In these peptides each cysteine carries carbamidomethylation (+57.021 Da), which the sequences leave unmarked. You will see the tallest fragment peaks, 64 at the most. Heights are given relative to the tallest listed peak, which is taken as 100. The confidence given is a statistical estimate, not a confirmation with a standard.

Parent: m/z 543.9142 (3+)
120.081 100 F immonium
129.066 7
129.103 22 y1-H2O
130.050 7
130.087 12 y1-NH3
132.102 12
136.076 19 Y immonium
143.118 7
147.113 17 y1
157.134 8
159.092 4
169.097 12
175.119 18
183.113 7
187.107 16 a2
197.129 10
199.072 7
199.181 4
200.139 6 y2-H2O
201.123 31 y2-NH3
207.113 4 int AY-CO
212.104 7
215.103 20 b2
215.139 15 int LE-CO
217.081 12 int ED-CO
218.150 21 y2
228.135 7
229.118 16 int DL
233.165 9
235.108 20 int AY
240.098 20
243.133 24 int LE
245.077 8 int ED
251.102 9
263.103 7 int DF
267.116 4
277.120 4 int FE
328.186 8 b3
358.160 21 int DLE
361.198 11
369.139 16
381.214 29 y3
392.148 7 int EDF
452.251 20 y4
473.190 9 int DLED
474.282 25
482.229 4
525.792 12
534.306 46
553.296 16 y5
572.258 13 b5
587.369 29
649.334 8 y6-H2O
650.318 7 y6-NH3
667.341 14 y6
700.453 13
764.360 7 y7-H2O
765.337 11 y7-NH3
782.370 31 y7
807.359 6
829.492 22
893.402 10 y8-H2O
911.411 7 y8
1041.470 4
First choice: VDLEDFEN[+0.9840]NTAYAK
P(correct): 0.98
PTMs: deamidation on N8; Chemical formula: C71H104N16O28; Theoretical neutral mass: 1628.7206 Da; Precursor error: +0.1 ppm; Matched intensity: 63%

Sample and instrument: The sample is from Homo sapiens. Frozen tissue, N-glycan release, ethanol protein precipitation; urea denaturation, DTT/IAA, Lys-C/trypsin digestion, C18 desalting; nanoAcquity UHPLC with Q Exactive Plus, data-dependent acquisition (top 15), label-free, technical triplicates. Sample conditions: material: lung tissue; clinical group: adjacent non-malignant lung tissue; method: nanoLC-MS/MS, Q Exactive Plus, data-dependent, label-free. Digestion protease: trypsin. Fragmentation type: HCD.